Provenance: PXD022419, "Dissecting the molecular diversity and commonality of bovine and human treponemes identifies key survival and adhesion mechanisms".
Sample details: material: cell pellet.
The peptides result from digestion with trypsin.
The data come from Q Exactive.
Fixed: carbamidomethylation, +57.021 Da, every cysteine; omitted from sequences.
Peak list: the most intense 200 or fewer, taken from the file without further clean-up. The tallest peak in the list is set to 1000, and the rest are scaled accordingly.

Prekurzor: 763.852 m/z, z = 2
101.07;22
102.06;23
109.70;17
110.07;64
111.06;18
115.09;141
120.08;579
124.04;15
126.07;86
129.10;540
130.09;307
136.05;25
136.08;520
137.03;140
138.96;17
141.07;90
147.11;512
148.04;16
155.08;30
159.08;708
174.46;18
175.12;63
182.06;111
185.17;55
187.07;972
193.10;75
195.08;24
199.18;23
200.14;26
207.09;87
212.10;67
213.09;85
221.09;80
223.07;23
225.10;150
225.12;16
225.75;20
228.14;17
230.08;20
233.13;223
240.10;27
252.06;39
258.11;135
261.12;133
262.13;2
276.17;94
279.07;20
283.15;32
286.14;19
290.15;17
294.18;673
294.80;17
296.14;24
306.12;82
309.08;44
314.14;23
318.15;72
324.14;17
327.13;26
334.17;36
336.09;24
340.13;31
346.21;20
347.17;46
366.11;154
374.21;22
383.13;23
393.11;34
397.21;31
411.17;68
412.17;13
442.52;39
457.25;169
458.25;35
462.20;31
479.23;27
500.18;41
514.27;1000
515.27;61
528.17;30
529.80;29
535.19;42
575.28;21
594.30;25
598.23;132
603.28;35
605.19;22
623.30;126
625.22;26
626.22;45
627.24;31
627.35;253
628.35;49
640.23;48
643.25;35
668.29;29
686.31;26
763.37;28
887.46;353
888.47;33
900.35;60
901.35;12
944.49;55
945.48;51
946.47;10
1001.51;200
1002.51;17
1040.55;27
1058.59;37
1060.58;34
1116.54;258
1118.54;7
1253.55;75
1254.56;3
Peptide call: DAAH[Oxidation]DGGPYIGYFK (highly likely)
Mods: oxidation on H4
Elemental formula: C70H95N17O22
Intensity explained: 76%
Bonds covered: 11 of 13
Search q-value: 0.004
Residues whose order the peaks leave open: D1-A2, P8-Y9
Identified fragments:
m/z 110.07: imm H
m/z 120.08: imm F
m/z 129.10: y1-H2O
m/z 130.09: y1-NH3
m/z 136.08: imm Y
m/z 147.11: y1
m/z 155.08: internal GP
m/z 159.08: a2
m/z 187.07: b2
m/z 193.10: internal GY-CO
m/z 212.10: internal GGP
m/z 221.09: internal GY
m/z 225.10: internal AH[Oxidation]
m/z 230.08: internal DGG
m/z 233.13: internal PY-CO
m/z 240.10: b3-H2O
m/z 258.11: b3
m/z 261.12: internal PY
m/z 262.13: internal PY isotope
m/z 276.17: y2-H2O
m/z 294.18: y2
m/z 296.14: internal AAH[Oxidation]
m/z 318.15: internal GPY
m/z 327.13: internal DGGP
m/z 334.17: internal YIG
m/z 340.13: internal AH[Oxidation]D
m/z 374.21: internal PYI
m/z 383.13: internal H[Oxidation]DGG
m/z 411.17: b4
m/z 412.17: b4 isotope
m/z 457.25: y3
m/z 458.25: y3 isotope
m/z 514.27: y4
m/z 515.27: y4 isotope
m/z 627.35: y5
m/z 628.35: y5 isotope
m/z 640.23: b7
m/z 887.46: y7
m/z 888.47: y7 isotope
m/z 900.35: b9
m/z 901.35: b9 isotope
m/z 944.49: y8
m/z 1001.51: y9
m/z 1002.51: y9 isotope
m/z 1116.54: y10